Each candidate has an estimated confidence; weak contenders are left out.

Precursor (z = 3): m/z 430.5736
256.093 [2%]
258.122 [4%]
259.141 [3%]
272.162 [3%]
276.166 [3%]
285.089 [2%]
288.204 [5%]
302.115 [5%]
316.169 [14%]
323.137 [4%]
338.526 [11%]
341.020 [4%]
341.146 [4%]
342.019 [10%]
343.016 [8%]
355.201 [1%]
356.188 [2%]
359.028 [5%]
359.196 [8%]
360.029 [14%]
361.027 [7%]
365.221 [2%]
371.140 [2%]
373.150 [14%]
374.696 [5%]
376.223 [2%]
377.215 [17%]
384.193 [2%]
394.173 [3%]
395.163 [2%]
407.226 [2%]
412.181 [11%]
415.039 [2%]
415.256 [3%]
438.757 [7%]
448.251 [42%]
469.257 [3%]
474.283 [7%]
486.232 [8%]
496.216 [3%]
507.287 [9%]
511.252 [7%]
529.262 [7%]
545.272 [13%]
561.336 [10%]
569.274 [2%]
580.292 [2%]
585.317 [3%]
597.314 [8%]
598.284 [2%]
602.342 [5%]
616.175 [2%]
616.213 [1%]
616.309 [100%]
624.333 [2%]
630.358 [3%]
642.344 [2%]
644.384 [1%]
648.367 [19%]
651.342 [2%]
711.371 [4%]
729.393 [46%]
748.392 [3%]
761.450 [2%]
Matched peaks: [(276.166, "y_2"), (377.215, "y_3"), (448.251, "y_4"), (561.336, "y_5"), (648.367, "y_6"), (761.450, "y_7"), (529.262, "b_5"), (642.344, "b_6"), (259.141, "y_2-NH3"), (630.358, "y_6-H2O"), (341.146, "b_3-H2O"), (412.181, "b_4-H2O"), (511.252, "b_5-H2O"), (624.333, "b_6-H2O"), (711.371, "b_7-H2O"), (272.162, "internal TAV")]
Ranking: {"EQTAVLSIATTR": "almost certain"}
PTMs: none
Elemental formula: C54H96N16O20
Monoisotopic mass: 1288.6987 Da
Bonds covered: 6 of 11
Source protein: Protein phosphatase/cyclic nucleotide-binding domain protein (MXAN_4398, Q1D452)
Residues: 286-297
Order taken from the database: E1-V5, T11-R12
Apparently also in the isolation window: MLAWDPK (2+, m/z 430.72): b_3 316.169, y_4 545.272, y_5 616.309, y_6 729.393

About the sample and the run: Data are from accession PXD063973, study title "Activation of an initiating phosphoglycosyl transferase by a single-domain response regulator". Taxon: Myxococcus xanthus DK 1622. Digestion: trypsin. The instrument was Orbitrap Exploris 480, and the fragmentation method was HCD.